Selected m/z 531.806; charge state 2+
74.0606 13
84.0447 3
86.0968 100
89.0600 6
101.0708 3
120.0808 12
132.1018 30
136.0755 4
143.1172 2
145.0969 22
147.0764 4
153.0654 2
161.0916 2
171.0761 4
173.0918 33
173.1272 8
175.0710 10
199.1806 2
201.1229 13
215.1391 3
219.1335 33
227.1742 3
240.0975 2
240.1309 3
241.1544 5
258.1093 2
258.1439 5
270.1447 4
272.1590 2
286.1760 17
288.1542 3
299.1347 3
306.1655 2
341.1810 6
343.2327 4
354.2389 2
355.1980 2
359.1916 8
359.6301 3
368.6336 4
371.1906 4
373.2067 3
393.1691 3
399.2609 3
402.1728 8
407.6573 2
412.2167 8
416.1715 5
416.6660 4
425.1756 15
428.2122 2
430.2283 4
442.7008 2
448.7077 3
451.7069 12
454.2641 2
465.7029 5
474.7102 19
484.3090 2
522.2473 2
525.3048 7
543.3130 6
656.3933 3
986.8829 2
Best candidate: TAILSGITSSL
Reliability: 99%
Monoisotopic mass: 1061.5968 Da
Bonds covered: 8 of 10
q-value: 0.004
Protein: Aquaporin-1 (AQP1, P29972)
Neutral mass: 1061.597 Da
Stretches of unproven order: T1-A2, S5-G6
Ions assigned:
m/z 74.0606: a1
m/z 86.0968: imm(L/I)
m/z 132.1018: y1
m/z 145.0969: a2
m/z 147.0764: internal-SS-CO
m/z 173.0918: b2
m/z 175.0710: internal-SS
m/z 199.1806: internal-IL-CO
m/z 201.1229: y2-H2O
m/z 215.1391: internal-IT
m/z 219.1335: y2
m/z 227.1742: internal-IL
m/z 258.1439: internal-LSG
m/z 272.1590: internal-GIT
m/z 286.1760: b3
m/z 288.1542: y3-H2O
m/z 306.1655: y3
m/z 359.1916: internal-SGIT
m/z 399.2609: b4
m/z 525.3048: b6-H2O
m/z 543.3130: b6
m/z 656.3933: b7

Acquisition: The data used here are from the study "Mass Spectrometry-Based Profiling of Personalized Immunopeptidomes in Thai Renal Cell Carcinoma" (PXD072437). The sample comes from Homo sapiens. Experimental condition: material: kidney tumour tissue; clinical group: renal cell carcinoma; extract: HLA class I immunopeptides (W6/32 immunoprecipitation); fraction: 7. The samples were not digested with a protease. Source instrument: Q Exactive HF.